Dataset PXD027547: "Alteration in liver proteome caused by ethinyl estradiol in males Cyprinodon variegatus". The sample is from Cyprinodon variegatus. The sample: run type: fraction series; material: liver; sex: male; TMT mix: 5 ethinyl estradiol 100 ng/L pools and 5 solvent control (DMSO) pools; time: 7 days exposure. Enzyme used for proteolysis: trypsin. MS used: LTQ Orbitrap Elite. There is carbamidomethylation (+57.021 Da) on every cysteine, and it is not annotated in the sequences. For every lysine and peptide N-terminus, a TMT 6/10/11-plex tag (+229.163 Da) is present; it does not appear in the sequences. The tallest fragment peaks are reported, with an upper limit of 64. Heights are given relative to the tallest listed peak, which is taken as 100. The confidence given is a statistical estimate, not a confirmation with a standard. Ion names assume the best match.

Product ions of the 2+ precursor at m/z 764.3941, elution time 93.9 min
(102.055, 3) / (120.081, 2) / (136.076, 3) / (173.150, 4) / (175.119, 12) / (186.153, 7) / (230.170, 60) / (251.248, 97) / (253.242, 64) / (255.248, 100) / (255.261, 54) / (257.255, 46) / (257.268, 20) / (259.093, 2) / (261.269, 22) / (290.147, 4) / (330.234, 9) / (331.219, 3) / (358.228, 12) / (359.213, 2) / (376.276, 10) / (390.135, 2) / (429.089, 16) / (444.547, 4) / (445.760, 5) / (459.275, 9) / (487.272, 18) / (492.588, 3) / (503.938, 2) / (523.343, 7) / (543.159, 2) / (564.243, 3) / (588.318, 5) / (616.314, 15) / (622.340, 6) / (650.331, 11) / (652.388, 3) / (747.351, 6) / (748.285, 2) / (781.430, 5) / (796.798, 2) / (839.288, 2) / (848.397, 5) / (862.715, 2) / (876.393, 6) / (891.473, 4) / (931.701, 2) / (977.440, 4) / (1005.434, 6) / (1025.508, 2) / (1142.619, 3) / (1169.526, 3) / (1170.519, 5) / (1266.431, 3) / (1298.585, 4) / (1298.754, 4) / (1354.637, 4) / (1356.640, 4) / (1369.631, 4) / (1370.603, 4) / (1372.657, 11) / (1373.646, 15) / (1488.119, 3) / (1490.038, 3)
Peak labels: 376.276 y1 | 523.343 y2 | 652.388 y3 | 781.430 y4 | 358.228 b1 | 487.272 b2 | 616.314 b3 | 747.351 b4 | 876.393 b5 | 1005.434 b6 | 330.234 a1 | 459.275 a2 | 588.318 a3 | 848.397 a5 | 977.440 a6 | 102.055 E immonium | 120.081 F immonium | 230.170 whole tag
Shortlist:
1. QEEMEEFK 90%
Mods: only the fixed ones; Calculated monoisotopic mass: 1526.7692 Da; Bonds covered: 7 of 7; Protein match: Uncharacterized protein (A0A3Q2EF52); Protein's organism: Cyprinodon variegatus; Neutral mass: 1526.774 Da; Stretches of unproven order: none